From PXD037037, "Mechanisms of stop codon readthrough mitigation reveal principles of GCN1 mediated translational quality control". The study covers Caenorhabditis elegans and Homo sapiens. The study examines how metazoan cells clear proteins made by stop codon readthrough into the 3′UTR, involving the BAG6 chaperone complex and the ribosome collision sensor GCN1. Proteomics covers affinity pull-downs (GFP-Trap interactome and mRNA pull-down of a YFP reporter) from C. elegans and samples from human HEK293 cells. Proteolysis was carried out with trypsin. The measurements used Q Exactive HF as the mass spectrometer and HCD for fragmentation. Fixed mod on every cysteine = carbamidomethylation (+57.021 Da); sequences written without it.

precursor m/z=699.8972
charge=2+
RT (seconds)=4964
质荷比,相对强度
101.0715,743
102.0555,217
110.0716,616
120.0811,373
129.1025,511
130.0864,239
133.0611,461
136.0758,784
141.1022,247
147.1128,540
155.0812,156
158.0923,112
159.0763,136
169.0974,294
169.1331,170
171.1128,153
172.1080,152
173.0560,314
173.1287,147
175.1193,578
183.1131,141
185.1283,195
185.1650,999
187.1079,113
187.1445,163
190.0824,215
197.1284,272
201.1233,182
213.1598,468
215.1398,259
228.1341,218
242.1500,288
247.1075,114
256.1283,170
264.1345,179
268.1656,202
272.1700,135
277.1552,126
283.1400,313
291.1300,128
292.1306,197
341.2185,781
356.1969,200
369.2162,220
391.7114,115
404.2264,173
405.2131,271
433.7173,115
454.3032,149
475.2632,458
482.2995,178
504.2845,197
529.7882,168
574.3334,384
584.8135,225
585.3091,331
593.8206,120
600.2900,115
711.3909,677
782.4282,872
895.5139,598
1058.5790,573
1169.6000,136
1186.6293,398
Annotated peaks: 185.17 a2+, 782.43 y8+, 136.08 imm. Y, 341.22 b3+, 101.07 imm. Q, 711.39 y7+, 110.07 imm. H, 895.51 y9+, 175.12 y1+, 1058.58 y10+, 213.16 b2+, 475.26 y5+, 1186.63 y11+, 574.33 y6+, 585.31 y11-NH3++, 242.15 internal IQ, 405.21 internal IQY, 584.81 y11-H2O++, 228.13 internal VAG, 356.20 y7++, 504.28 b4+, 292.13 internal QY, 185.13 internal LA, 264.13 internal QY-CO, 404.23 y4+, 529.79 y10++, 171.11 internal VA, 1169.60 y11-NH3+, 277.16 internal YL, 593.82 y11++, 158.09 y1-NH3+
Best hit: VIQYLAHVAGATR
Assignment confidence: confident
Theoretical neutral mass: 1397.7779 Da
Precursor mass error: +1.4 ppm
Bonds covered: 9 of 12
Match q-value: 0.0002
Taxon: Caenorhabditis elegans
Order taken from the database: V1-I2, G10-T12